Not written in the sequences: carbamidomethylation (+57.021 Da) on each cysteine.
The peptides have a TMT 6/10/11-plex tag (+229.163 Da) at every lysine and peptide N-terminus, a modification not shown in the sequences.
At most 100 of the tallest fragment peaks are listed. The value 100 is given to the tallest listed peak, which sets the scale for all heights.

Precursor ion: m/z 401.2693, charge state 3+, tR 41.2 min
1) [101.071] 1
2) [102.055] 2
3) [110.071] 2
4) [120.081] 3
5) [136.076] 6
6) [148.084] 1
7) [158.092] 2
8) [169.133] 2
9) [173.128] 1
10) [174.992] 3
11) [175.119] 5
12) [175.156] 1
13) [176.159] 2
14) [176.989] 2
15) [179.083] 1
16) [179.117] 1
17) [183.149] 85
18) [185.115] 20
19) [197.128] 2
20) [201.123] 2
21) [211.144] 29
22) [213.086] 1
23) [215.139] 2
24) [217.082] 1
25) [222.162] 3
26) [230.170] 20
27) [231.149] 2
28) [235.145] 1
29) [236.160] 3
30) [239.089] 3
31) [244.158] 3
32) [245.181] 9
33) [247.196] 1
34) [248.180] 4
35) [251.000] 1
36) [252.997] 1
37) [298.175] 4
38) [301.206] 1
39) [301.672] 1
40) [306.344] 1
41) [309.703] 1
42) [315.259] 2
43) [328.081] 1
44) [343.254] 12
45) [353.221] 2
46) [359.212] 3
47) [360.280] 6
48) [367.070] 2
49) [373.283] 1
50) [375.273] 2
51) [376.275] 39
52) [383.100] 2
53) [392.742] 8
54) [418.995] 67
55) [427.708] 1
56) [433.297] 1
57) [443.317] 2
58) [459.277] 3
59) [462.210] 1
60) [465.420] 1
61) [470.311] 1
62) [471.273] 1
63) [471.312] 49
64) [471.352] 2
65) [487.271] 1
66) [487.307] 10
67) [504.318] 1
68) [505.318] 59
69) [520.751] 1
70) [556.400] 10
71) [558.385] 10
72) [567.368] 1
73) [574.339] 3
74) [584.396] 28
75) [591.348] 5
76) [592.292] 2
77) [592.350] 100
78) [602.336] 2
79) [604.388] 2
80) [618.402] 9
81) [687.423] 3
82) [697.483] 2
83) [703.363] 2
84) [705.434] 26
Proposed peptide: LLAGLEK
Probability: 60%
Not ruled out: ILAGLEK 15%
Measured neutral mass: 1200.786 Da
Fragment assignments under the best match: y2 = 505.318, y1 = 376.275, b4 = 584.396, cleaved tag = 230.170, b1 = 343.254, a4 = 556.400, y2-H2O = 487.307, y3 = 618.402, y2-H2O^2+ = 244.158, a1 = 315.259, imm. E = 102.055, b5 = 697.483, y3^2+ = 309.703

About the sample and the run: The biological material was derived from Oceanidesulfovibrio marinus. Sample conditions: run type: fraction series; strain: CS1; material: cells. The digestion used trypsin. Instrument used: Q Exactive Plus. Fragmentation used: HCD.